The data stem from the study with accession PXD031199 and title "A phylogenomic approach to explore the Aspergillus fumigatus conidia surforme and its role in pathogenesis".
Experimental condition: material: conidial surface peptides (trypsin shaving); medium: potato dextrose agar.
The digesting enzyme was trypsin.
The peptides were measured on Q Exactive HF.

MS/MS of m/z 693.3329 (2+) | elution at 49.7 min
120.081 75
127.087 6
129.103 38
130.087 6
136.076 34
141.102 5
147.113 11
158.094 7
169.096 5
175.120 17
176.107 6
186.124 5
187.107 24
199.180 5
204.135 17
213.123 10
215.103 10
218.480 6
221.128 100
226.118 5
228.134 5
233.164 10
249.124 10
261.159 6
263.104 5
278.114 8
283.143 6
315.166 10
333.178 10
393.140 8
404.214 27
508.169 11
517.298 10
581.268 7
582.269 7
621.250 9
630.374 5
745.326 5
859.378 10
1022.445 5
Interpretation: TFDDYNLIAEGK (confidence 0.99)
PTMs: none | Molecular formula: C62H92N14O22 | Matched intensity: 73% | Cleavages seen: 6 of 11 | Neutral mass: 1384.651 Da
Peak annotations: 120.081 (imm(F)); 129.103 (y1-H2O); 130.087 (y1-NH3); 136.076 (imm(Y)); 147.113 (y1); 186.124 (y2-H2O); 187.107 (y2-NH3); 204.135 (y2); 221.128 (a2); 228.134 (int. NL); 249.124 (b2); 263.104 (int. FD); 278.114 (int. YN); 315.166 (y3-H2O); 333.178 (y3); 393.140 (int. DYN); 404.214 (y4); 508.169 (int. DDYN); 517.298 (y5)